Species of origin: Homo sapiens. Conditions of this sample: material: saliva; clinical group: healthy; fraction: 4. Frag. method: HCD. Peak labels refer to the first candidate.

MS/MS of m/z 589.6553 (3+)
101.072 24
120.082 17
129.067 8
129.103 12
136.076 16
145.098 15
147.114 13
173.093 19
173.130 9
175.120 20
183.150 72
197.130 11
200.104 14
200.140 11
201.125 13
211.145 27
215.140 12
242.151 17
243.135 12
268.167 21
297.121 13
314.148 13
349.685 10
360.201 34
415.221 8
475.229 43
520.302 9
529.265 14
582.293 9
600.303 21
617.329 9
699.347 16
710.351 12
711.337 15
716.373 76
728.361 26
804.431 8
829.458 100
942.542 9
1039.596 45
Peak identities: 175.12 y1 +R | 360.20 y3 +NA | 475.23 y4 +D | 716.37 y6 +QI | 829.46 y7 +L | 942.54 y8 +I | 1039.60 y9 +P | 520.30 y9++ | 173.09 b2 +AT | 415.22 b4 +IE | 529.27 b5 +N | 600.30 b6 +A | 728.36 b7 +Q | 699.35 y6-NH3 | 349.69 y6-H2O++ | 268.17 b3-H2O | 582.29 b6-H2O | 710.35 b7-H2O | 711.34 b7-NH3 | 145.10 a2 | 183.15 int(PI-CO) | 197.13 int(TI-H2O) | 200.10 int(AQ) | 211.15 int(PI) | 215.14 int(TI) | 242.15 int(LQ) | 243.14 int(IE) | 314.15 int(NAQ) | 101.07 imm(Q)
Suggested sequence: ATIENAQPILQIDNAR 0.99
Mods: none | Monoisotopic mass: 1765.9323 Da | Protein match: Keratin, type I cytoskeletal 16 (KRT16, P08779) | Taxon: Homo sapiens | Measured neutral mass: 1765.944 Da | Residues whose order the peaks leave open: A1-T2, I3-E4, Q11-I12, N14-A15